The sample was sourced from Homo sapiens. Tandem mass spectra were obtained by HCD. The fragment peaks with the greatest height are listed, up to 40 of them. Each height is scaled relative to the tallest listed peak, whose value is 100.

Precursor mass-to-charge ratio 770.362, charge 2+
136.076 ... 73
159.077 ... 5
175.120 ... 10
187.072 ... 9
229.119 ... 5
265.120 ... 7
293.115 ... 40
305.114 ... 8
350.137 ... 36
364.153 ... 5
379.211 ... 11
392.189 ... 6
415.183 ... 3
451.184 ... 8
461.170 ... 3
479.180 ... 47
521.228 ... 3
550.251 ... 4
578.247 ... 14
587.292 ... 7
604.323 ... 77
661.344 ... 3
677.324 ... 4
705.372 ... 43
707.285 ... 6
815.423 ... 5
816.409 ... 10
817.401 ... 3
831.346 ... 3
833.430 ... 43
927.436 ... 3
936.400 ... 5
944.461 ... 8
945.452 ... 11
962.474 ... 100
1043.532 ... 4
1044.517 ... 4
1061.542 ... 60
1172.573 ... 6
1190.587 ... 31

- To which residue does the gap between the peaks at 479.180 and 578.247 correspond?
  A difference of 99.067 is observed; it matches valine (V), residue mass 99.068.

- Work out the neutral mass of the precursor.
  In daltons, 1538.709, from (m/z − 1.00728) × 2.

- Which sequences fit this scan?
  DAYEVEQTPQGFR
Reliability: very high, 99%

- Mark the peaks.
  136.08 imm Y, 159.08 a2+, 175.12 y1+, 187.07 b2+, 229.12 EV internal, 265.12 YE-CO internal, 293.12 YE internal, 350.14 b3+, 364.15 AYE internal, 379.21 y3+, 451.18 a4+, 461.17 b4-H2O+, 479.18 b4+, 521.23 YEVE internal, 550.25 a5+, 578.25 b5+, 587.29 y5-NH3+, 604.32 y5+, 677.32 y11++, 705.37 y6+, 707.29 b6+, 815.42 y7-H2O+, 816.41 y7-NH3+, 833.43 y7+, 936.40 b8+, 944.46 y8-H2O+, 945.45 y8-NH3+, 962.47 y8+, 1043.53 y9-H2O+, 1044.52 y9-NH3+, 1061.54 y9+, 1172.57 y10-H2O+, 1190.59 y10+